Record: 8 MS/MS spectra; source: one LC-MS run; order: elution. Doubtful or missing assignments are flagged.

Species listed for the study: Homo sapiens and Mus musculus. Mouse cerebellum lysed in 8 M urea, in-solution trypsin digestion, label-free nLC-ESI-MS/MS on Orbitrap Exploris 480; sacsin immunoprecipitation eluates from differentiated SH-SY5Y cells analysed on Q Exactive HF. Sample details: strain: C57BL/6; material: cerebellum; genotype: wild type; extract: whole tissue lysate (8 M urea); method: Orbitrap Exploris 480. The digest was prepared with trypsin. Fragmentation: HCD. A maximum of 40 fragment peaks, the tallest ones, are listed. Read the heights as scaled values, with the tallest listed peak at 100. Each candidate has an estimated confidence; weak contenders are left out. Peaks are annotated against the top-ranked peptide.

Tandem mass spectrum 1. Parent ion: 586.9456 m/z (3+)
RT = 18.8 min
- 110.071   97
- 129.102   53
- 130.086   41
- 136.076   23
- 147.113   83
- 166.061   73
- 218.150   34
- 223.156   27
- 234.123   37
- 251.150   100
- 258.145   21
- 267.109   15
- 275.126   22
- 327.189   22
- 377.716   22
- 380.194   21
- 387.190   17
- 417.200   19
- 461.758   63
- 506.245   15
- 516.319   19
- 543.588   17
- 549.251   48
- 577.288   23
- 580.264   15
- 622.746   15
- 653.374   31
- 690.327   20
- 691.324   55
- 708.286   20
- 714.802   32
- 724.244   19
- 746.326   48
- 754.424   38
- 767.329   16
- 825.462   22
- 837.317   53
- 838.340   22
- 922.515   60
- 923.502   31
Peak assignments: 147.113 y1; 218.150 y2; 516.319 y5; 653.374 y6; 327.189 y6++; 754.424 y7; 377.716 y7++; 825.462 y8; 922.515 y9; 461.758 y9++; 690.327 y13++; 549.251 y15+++; 251.150 b2; 380.194 b3; 708.286 b6; 837.317 b7; 714.802 b13++; 129.102 y1-H2O; 130.086 y1-NH3; 746.326 y14-NH3++; 223.156 a2; 267.109 internal HE; 110.071 immonium H
Proposed sequence: IHEGC[Carbamidomethyl]E[Dehydrated]EPATHNALAK
Certainty: 70%
Other contenders: IHEGC[Carbamidomethyl]EE[Dehydrated]PATHNALAK (prob. 15%)
Precursor neutral mass: 1757.815 Da

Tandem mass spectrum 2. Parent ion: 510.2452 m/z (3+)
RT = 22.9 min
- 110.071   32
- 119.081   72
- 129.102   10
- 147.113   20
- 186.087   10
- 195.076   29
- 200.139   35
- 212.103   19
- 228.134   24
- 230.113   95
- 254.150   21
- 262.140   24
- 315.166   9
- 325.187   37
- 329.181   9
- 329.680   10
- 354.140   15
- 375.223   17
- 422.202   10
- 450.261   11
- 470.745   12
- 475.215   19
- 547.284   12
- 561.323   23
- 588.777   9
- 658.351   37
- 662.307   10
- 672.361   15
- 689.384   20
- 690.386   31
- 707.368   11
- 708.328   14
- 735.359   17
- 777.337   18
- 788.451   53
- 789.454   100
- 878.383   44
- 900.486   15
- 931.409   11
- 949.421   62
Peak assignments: 147.113 y1; 262.140 y2; 547.284 y4; 662.307 y5; 777.337 y6; 878.383 y7; 949.421 y8; 475.215 y8++; 708.328 y13++; 228.134 b2; 129.102 y1-H2O; 931.409 y8-H2O; 200.139 a2; 354.140 internal NAAN[Ammonia-loss]
Proposed sequence: INAAN[Ammonia-loss]IATDDERDK
Certainty: 40%
Other contenders: IN[Ammonia-loss]AANIATDDERDK (prob. 10%)
Precursor neutral mass: 1527.714 Da

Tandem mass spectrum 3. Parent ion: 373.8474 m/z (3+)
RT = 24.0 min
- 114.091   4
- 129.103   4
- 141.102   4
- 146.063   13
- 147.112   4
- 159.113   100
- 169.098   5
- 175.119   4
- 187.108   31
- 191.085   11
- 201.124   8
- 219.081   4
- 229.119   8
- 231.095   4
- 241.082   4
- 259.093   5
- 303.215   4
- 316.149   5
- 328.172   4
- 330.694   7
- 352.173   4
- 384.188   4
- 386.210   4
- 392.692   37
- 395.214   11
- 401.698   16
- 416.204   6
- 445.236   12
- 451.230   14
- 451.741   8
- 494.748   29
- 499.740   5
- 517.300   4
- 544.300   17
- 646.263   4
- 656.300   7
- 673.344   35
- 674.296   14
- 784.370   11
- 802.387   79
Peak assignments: nothing assigned
Proposed sequence: not identified
Precursor neutral mass: 1118.520 Da

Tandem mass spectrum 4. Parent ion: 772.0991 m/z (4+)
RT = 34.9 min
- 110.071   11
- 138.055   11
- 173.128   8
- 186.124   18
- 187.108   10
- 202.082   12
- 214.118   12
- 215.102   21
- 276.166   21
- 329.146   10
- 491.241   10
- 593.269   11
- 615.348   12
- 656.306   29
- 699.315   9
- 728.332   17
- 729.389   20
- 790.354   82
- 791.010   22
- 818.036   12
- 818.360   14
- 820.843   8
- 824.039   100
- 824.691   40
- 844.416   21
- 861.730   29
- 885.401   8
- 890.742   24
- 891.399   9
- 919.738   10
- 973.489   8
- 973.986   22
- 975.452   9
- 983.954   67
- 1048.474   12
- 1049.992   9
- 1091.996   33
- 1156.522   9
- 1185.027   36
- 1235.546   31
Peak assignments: 276.166 y2; 615.348 y5; 729.389 y6; 844.416 y7; 491.241 y8++; 593.269 y10++; 699.315 y12++; 983.954 y17++; 656.306 y17+++; 1048.474 y18++; 1091.996 y19++; 728.332 y19+++; 1156.522 y20++; 1185.027 y21++; 790.354 y21+++; 1235.546 y22++; 824.039 y22+++; 861.730 y23+++; 890.742 y24+++; 215.102 b2; 329.146 b3; 975.452 y17-NH3++; 885.401 b9-H2O; 187.108 a2; 202.082 internal NS; 110.071 immonium H
Proposed sequence: VDNSSLTGESEPQTRSPDCTHDNPLETR
Certainty: 99%
Elemental formula: C123H197N39O52S | Bonds covered: 17 of 27 | Precursor neutral mass: 3084.367 Da

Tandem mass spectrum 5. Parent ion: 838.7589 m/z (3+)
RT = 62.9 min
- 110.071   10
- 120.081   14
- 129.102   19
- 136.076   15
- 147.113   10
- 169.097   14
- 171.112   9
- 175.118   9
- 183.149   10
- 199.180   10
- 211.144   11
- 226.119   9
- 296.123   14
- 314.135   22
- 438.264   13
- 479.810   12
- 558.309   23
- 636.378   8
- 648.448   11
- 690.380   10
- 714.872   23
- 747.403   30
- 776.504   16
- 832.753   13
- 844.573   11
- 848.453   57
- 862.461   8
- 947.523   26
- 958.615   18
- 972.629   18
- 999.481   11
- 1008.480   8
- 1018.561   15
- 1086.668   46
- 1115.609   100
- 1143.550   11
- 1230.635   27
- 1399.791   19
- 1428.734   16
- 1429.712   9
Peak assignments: 175.118 y1; 999.481 y7; 1008.480 y15++; 832.753 precursor-NH3+++; 110.071 immonium H; 120.081 immonium F
Proposed sequence: LRLDTNTRNPWFPEFWQHR via the M+1 peak
Certainty: 60%
Precursor neutral mass: 2513.255 Da (M+1 peak)

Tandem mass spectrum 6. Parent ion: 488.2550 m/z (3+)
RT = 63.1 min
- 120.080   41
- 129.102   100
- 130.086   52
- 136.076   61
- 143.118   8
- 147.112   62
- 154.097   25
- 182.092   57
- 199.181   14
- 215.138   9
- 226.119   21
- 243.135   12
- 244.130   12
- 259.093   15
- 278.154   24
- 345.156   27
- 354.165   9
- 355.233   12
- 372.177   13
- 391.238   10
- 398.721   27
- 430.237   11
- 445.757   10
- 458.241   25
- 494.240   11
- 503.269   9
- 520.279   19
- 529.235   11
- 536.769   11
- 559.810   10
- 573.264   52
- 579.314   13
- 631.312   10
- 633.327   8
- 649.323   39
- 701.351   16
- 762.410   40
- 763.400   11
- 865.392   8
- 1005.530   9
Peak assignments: nothing assigned
Proposed sequence: not identified
Precursor neutral mass: 1461.743 Da

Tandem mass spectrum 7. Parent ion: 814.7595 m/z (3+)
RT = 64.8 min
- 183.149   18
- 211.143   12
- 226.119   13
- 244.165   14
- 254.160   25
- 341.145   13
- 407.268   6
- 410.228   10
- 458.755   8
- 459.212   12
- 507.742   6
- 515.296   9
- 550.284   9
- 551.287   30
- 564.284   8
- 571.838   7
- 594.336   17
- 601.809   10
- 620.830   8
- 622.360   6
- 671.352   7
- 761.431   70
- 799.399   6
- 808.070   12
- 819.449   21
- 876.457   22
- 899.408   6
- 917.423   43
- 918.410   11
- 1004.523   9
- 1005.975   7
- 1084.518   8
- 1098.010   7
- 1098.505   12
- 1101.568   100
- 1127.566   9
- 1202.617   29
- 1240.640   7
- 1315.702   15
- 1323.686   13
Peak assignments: 761.431 y7; 876.457 y8; 1004.523 y9; 1101.568 y10; 551.287 y10++; 1202.617 y11; 601.809 y11++; 1315.702 y12; 254.160 b2; 917.423 b8; 459.212 b8++; 507.742 b9++; 1127.566 b10; 564.284 b10++; 1240.640 b11; 620.830 b11++; 671.352 b12++; 594.336 b6-H3PO4; 819.449 b8-H3PO4; 899.408 b8-H2O; 410.228 b8-H3PO4++; 458.755 b9-H3PO4++; 515.296 b10-H3PO4++; 571.838 b11-H3PO4++; 1323.686 b12-H2O; 622.360 b12-H3PO4++; 183.149 internal PL-CO; 211.143 internal PL; 226.119 internal PQ; 341.145 internal PQD
Proposed sequence: RPGTLS[Phospho]PQPLLTPQDPAALSFR
Certainty: 75%
Other contenders: RPGT[Phospho]LSPQPLLTPQDPAALSFR (prob. 10%)
Precursor neutral mass: 2441.257 Da

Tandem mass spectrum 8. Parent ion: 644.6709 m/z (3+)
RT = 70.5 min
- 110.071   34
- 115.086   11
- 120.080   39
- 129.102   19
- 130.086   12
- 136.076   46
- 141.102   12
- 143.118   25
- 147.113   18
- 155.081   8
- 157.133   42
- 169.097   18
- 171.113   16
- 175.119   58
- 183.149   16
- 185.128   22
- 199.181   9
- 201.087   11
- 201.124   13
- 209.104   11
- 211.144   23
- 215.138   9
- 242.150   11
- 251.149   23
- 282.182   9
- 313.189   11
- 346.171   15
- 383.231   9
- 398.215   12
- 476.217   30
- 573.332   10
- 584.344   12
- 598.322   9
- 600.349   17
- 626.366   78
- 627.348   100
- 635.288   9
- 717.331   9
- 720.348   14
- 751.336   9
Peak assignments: 147.113 y1; 476.217 y4; 720.348 y6; 185.128 b2; 242.150 b3; 313.189 b4; 129.102 y1-H2O; 130.086 y1-NH3; 157.133 a2; 136.076 immonium Y
Proposed sequence: AIGAVPLIQGEYMIPCEK
Certainty: 80%
Precursor neutral mass: 1930.991 Da